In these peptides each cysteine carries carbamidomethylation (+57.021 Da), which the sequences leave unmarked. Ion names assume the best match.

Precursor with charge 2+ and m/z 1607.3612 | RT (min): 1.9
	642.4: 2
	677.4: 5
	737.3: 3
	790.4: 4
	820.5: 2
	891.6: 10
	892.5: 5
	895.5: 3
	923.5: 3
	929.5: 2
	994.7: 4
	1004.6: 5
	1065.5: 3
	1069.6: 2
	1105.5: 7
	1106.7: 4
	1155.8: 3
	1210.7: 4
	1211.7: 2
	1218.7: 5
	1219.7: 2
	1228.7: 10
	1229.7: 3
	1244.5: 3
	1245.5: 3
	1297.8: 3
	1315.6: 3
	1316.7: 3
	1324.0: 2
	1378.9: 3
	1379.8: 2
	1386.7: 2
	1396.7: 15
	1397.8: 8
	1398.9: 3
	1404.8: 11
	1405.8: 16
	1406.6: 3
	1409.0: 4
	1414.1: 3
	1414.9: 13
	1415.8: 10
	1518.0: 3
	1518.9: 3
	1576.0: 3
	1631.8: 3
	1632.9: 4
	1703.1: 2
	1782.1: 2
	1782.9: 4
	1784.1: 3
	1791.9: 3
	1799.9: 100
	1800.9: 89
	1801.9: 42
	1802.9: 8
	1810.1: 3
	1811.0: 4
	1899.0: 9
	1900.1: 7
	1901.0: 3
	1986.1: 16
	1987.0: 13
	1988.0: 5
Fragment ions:
- 677.4: y_6+
- 790.4: y_7+
- 891.6: y_8+
- 1004.6: y_9+
- 1105.5: y_10+
- 1218.7: y_11+
- 1404.8: y_13+
- 1631.8: y_15+
- 1799.9: y_17+
- 1899.0: y_18+
- 1986.1: y_19+
- 923.5: b_10+
- 994.7: b_11+
- 1065.5: b_12+
- 1228.7: b_13+
- 1315.6: b_14+
- 1414.9: b_15+
- 1810.1: b_19+
- 1782.9: y_17-NH3+
- 1210.7: b_13-H2O+
- 1297.8: b_14-H2O+
- 1396.7: b_15-H2O+
- 1791.9: b_19-H2O+
- 642.4: a_7+
- 895.5: a_10+
- 892.5: y_8+ isotope
- 1211.7: b_13-H2O+ isotope
- 1219.7: y_11+ isotope
- 1229.7: b_13+ isotope
- 1316.7: b_14+ isotope
- 1397.8: b_15-H2O+ isotope
- 1415.8: b_15+ isotope
- 1800.9: y_17+ isotope
- 1900.1: y_18+ isotope
- 1987.0: y_19+ isotope
Peptide: LDVAGITGPVAAYSVPANIGELTLTLTSEVNK
Certainty: secure
Next best: none found
Modifications: none
Precursor error: -3.2 ppm
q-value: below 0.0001
Stretches of unproven order: L1-V10, P16-A17, N18-I19, G20-E21, T27-K32

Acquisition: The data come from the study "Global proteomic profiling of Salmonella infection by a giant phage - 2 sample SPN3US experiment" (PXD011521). The digesting enzyme was trypsin. MS instrument: LTQ Orbitrap Velos. Low-resolution MS/MS; allow 0.5 m/z on fragment masses.